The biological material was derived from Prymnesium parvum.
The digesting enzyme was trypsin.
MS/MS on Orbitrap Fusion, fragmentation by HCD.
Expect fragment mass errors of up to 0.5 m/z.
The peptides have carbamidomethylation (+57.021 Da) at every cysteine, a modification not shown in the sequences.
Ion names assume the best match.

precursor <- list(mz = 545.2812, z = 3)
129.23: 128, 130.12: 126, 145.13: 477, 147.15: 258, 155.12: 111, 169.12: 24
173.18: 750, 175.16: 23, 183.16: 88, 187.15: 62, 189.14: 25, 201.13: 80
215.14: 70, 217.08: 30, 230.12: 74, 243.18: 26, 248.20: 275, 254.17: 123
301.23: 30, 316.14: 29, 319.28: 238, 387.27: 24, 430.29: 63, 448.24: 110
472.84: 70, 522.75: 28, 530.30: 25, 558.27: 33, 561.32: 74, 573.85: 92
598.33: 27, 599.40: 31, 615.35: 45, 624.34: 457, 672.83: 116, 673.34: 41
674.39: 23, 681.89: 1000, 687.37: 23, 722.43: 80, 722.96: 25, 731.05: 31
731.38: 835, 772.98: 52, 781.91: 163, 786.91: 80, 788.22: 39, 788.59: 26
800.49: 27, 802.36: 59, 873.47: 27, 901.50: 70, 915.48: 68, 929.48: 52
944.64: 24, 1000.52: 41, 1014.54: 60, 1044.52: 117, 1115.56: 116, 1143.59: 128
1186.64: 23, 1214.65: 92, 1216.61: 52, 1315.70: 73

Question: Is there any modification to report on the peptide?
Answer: No, none.

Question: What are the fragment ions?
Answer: 147.15: y1, 248.20: y2, 319.28: y3, 448.24: y4, 561.32: y5, 788.59: y7, 944.64: y8, 472.84: y8(2+), 530.30: y9(2+), 573.85: y10(2+), 624.34: y11(2+), 681.89: y12(2+), 731.38: y13(2+), 781.91: y14(2+), 173.18: b2, 387.27: b4, 1186.64: b11, 1315.70: b12, 129.23: y1-18, 230.12: y2-18, 301.23: y3-18, 430.29: y4-18, 615.35: y11-18(2+), 672.83: y12-18(2+), 722.43: y13-18(2+), 772.98: y14-18(2+), 155.12: b2-18, 254.17: b3-18, 145.13: a2

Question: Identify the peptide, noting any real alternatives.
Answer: ATVDTSDRNILEATK (confident, 99%)

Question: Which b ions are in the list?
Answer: b2, b4, b11 and b12.

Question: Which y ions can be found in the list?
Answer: y1, y2, y3, y4, y5, y7, y8, y9, y10, y11, y12, y13 and y14.